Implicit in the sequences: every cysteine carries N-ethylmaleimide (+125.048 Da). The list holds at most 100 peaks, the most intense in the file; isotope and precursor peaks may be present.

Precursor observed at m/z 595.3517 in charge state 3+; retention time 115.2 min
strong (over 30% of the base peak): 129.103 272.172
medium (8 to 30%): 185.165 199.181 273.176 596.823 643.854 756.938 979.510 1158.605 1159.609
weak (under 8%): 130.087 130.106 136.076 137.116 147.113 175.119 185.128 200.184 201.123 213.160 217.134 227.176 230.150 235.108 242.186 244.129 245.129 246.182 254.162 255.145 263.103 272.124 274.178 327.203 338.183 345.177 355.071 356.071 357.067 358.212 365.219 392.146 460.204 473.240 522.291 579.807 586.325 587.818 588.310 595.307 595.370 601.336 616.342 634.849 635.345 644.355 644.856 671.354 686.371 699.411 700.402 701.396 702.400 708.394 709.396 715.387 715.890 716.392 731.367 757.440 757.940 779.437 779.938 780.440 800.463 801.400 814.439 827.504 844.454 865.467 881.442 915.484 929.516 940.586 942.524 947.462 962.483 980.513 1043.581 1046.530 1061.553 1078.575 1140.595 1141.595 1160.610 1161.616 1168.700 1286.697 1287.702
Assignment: ILKPFIDLLDTKDPR (high, 99%)
Calculated monoisotopic mass: 1783.0244 Da
Error: +5.0 ppm
Backbone bonds with an ion: 8 of 14
Species: Drosophila melanogaster
Fragment assignments: [(272.172, "y2"), (199.181, "a2"), (273.176, "y2 isotope"), (756.938, "b13 2+"), (175.119, "y1"), (757.440, "b13 2+ isotope"), (227.176, "b2"), (242.186, "int. LK"), (715.387, "y12 2+"), (473.240, "int. PFID"), (731.367, "y6"), (715.890, "y12 2+ isotope"), (757.940, "b13 2+ 2nd isotope"), (779.437, "y13 2+"), (245.129, "int. PF"), (827.504, "b7"), (779.938, "y13 2+ isotope"), (345.177, "int. DTK"), (255.145, "y2-NH3"), (586.325, "int. PFIDL"), (244.129, "int. KD"), (358.212, "int. PFI"), (254.162, "y2-H2O"), (217.134, "int. PF-CO"), (616.342, "y5"), (716.392, "y12 2+ 2nd isotope"), (200.184, "a2 isotope"), (460.204, "int. DTKD"), (940.586, "b8"), (699.411, "int. PFIDLL"), (780.440, "y13 2+ 2nd isotope"), (844.454, "y7"), (230.150, "int. TK"), (274.178, "y2 2nd isotope"), (1168.700, "b10")]

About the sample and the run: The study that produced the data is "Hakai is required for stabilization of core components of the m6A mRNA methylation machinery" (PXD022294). The sample was sourced from Drosophila melanogaster. Recorded for this sample: strain: S2R+; material: cells; silac mix: Hakai knockdown (heavy) vs lacZ control knockdown (light), forward. The protease here was trypsin. Acquired on Q Exactive Plus with HCD.